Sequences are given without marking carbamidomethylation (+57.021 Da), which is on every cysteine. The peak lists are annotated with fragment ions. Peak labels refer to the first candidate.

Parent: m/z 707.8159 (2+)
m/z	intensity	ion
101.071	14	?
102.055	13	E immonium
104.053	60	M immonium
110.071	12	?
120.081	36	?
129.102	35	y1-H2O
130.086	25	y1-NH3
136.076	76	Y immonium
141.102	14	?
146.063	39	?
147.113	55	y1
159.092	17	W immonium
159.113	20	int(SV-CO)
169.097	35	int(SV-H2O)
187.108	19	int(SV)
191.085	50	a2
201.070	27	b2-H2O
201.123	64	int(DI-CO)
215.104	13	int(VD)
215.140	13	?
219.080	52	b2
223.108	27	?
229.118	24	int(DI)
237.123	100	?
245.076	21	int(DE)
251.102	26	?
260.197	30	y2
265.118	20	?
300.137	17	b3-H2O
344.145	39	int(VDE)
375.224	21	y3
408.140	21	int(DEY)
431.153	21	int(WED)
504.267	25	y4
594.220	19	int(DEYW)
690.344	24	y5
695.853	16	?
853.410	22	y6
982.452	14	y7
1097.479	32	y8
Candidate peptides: {"MSVDEYWEDIK": "very strong, 99%"}
Elemental formula: C63H91N13O22S
Calculated monoisotopic mass: 1413.6122 Da
Mass error: +3.5 ppm
Share of listed intensity explained: 74%
Backbone bonds with an ion: 9 of 10
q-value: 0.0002
Species: Caenorhabditis elegans
Order taken from the database: M1-S2

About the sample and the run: The study covers Caenorhabditis elegans and Homo sapiens. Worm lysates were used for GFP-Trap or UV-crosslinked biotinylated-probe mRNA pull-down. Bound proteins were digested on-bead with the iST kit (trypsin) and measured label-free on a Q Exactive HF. Digestion enzyme: trypsin. The peptide ions were fragmented by HCD; the mass spectrometer was Q Exactive HF.